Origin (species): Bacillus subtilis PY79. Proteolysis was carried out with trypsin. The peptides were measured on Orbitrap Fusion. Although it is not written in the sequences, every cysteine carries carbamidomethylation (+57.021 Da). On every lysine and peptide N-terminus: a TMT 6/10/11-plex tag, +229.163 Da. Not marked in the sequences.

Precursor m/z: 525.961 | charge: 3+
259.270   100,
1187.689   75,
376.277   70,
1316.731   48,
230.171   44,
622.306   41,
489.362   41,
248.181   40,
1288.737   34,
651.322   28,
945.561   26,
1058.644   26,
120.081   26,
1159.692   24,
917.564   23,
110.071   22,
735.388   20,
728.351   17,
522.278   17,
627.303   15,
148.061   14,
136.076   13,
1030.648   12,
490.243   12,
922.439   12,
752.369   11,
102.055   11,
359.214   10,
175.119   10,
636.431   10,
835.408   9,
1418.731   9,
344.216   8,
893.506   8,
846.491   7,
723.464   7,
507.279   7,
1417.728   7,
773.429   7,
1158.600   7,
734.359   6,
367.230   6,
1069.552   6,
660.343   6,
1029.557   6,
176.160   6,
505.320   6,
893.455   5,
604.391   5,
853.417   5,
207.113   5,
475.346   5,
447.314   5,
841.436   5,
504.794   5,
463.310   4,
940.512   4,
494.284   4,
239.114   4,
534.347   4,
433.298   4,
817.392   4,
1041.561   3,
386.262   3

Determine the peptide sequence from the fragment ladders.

Precursor record: m/z 525.961 | charge 3+ | neutral mass 1574.861 Da.

y series from the C-terminal end, starting value H2O + H+ (19.018):
y1 376.277: +357.259 = K(+229.16)
y2 489.362: +113.085 = L/I
y3 636.431: +147.069 = F
y4 723.464: +87.033 = S
From the last y ion to the whole peptide (MH+): 852.40 = an unread stretch

b series (read from the N-terminus; start 1.007, a proton):
b1 359.214: +358.207 = E with the terminal +229.16
b2 522.278: +163.064 = Y
b3 651.322: +129.044 = E
b4 752.369: +101.047 = T
b5 853.417: +101.048 = T

For the matched peptide, EYETTSFLK, the calculated mass is 1574.860 Da. The mass differences alone cannot distinguish L from I.

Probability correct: 99%
Peak assignments:
y1: 376.277
whole tag: 230.171
y2: 489.362
b3: 651.322
Imm-F: 120.081
b2: 522.278
Imm-Y: 136.076
b6-H2O: 922.439
b4: 752.369
Imm-E: 102.055
b1: 359.214
y3: 636.431
b5-H2O: 835.408
y4: 723.464
b4-H2O: 734.359
b5: 853.417
a2: 494.284